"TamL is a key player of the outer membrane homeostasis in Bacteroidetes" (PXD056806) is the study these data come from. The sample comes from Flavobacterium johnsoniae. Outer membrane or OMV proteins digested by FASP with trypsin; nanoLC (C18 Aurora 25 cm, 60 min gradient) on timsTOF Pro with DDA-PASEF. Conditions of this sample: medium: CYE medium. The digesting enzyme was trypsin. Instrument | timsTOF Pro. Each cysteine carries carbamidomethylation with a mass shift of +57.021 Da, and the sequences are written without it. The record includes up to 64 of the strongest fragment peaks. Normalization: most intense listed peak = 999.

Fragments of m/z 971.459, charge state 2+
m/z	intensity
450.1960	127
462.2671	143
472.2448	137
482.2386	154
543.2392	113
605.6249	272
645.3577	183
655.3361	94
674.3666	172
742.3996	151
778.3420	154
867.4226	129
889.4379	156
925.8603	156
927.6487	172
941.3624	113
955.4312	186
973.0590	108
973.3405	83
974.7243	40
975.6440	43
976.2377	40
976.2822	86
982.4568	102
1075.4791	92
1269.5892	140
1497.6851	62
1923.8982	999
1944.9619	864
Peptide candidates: {"KTTNDITDADVSQASGYR": "fairly high"}
Intensity explained: 20% | Bond coverage: 6 of 17 | Observed mass: 1940.903 Da | Residues the ladder does not order: K1-N4, D5-I6, T7-D8, V11-A14, S15-R18
Peak identities:
y4	482.2386
b5-17	543.2392
b6-18	655.3361
y8	867.4226
b8	889.4379
y9	982.4568
b10	1075.4791
y12	1269.5892
y14	1497.6851